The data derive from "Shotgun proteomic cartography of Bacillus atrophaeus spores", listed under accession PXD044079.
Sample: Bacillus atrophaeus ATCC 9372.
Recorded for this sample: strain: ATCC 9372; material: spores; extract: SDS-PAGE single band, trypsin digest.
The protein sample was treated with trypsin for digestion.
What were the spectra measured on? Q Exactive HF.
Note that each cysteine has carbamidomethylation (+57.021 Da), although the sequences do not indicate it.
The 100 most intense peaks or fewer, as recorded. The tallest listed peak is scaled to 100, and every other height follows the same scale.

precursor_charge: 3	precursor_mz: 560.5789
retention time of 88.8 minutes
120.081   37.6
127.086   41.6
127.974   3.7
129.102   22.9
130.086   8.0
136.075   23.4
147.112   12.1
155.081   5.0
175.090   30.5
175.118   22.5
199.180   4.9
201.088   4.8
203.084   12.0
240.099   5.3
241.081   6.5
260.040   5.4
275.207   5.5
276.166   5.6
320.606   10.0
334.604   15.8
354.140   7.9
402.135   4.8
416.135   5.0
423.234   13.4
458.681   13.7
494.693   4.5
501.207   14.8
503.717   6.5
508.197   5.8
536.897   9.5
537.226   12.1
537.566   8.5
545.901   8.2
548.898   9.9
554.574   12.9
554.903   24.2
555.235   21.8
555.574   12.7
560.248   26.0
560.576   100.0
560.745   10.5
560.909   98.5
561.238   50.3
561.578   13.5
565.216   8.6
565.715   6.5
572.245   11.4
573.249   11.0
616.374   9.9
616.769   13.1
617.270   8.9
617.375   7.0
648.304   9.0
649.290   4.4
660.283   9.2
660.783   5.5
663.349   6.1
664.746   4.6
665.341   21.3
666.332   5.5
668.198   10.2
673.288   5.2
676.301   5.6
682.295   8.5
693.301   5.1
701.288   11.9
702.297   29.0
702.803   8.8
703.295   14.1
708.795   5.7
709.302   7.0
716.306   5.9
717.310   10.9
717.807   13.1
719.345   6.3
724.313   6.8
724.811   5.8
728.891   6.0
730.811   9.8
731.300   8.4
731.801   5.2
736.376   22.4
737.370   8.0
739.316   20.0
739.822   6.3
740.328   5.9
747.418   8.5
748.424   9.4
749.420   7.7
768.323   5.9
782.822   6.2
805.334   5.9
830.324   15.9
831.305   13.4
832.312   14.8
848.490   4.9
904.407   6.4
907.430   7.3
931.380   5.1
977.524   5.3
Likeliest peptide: AMNSPEYIANQFTR, carrying a potassium ion in place of a proton (+37.956 Da) at an undetermined site - high
Precursor neutral mass: 1678.715 Da
Marked peaks: 175.118 is y1 +R | 276.166 is y2 +T | 423.234 is y3 +F | 665.341 is y5 +NQ | 736.376 is y6 +A | 682.295 is y11^2 | 739.316 is y12^2 +N | 536.897 is y13^3 +M | 203.084 is b2 +AM | 501.207 is b5 +NSP | 668.198 is b6 +E[+37.9559] | 648.304 is y5-NH3 | 719.345 is y6-NH3 | 673.288 is y11-H2O^2 | 730.811 is y12-NH3^2 | 175.090 is a2 | 554.574 is prec-H2O^3 | 554.903 is prec-NH3^3 | 560.576 is prec^3 | 120.081 is imm(F) | 136.075 is imm(Y) | 537.226 is y13^3 iso1 | 537.566 is y13^3 iso2 | 555.235 is prec-NH3^3 iso1 | 555.574 is prec-NH3^3 iso2 | 560.909 is prec^3 iso1 | 739.822 is y12^2 iso1 | 740.328 is y12^2 iso2